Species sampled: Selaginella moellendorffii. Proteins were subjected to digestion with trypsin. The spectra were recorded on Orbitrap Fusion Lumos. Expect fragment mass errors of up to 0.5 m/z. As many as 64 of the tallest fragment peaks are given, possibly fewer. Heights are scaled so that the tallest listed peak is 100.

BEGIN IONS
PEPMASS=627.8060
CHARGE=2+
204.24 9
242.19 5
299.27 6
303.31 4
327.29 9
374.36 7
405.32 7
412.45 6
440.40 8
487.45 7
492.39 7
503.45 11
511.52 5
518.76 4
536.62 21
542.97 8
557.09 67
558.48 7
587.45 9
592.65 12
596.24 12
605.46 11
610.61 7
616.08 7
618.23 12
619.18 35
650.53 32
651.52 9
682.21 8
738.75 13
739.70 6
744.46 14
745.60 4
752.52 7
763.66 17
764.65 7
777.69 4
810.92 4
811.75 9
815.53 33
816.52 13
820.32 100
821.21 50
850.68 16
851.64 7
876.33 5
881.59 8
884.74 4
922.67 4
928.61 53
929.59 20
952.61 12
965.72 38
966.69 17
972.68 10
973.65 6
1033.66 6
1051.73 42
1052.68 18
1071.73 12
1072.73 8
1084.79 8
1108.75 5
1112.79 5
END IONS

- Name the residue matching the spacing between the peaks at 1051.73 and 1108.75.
  A gap of 57.02 fits glycine (G), residue mass 57.02.

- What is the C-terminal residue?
  Lysine, i.e. K.

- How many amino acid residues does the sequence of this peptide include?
  12 residues long.

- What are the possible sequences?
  {"AAM[Oxidation]DSLFEAVGK": "firm"}

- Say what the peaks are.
  204.24: y2
303.31: y3
374.36: y4
503.45: y5
650.53: y6
763.66: y7
850.68: y8
965.72: y9
1112.79: y10
557.09: y10++
592.65: y11++
405.32: b4
492.39: b5
605.46: b6
752.52: b7
881.59: b8
952.61: b9
1051.73: b10
1108.75: b11
587.45: b6-H2O
1033.66: b10-H2O
619.18: prec-H2O++
651.52: y6 M+1
764.65: y7 M+1
851.64: y8 M+1
966.69: y9 M+1
1052.68: b10 M+1

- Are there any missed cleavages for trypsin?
  It has none.

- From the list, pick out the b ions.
  b4, b5, b6, b7, b8, b9, b10 and b11.